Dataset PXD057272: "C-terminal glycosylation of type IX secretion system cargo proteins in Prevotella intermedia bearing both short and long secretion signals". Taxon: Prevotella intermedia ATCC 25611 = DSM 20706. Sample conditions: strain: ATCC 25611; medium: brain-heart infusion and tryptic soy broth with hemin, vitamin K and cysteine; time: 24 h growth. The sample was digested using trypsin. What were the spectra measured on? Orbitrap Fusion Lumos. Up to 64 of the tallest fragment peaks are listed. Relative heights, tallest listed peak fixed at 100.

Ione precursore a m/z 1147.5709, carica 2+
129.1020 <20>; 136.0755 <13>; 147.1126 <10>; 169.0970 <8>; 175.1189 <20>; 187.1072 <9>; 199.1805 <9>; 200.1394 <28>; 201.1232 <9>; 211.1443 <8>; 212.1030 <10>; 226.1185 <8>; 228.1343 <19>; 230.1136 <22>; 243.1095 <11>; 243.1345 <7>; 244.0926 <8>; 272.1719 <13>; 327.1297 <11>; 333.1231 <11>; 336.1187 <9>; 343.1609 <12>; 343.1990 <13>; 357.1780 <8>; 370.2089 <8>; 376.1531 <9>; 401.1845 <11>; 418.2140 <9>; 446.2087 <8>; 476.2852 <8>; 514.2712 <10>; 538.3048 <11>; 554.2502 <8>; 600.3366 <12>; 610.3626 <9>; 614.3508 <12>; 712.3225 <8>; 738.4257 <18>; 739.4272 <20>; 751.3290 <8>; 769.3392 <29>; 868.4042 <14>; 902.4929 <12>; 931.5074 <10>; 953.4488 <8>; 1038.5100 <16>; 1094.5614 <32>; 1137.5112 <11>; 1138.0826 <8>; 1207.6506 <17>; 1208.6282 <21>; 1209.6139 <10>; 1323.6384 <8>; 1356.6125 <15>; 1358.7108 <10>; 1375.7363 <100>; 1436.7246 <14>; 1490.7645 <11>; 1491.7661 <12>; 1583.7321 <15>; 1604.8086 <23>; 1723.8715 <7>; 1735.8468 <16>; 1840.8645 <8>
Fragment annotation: 175.1189 y1; 476.2852 y4; 931.5074 y8; 1094.5614 y9; 1207.6506 y10; 1375.7363 y12; 1490.7645 y13; 1604.8086 y14; 1735.8468 y15; 333.1231 b4; 446.2087 b5; 1358.7108 y12-NH3; 418.2140 a5; 327.1297 int. NDP; 136.0755 immonium Y; 1491.7661 y13 13C
Best hit: GSMGLLMNDPALYNNLNSTLR
Match probability: 99%
Explained intensity: 35%
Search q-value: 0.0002
Order not shown by the fragments: G1-G4, P10-A11, N14-N17, S18-L20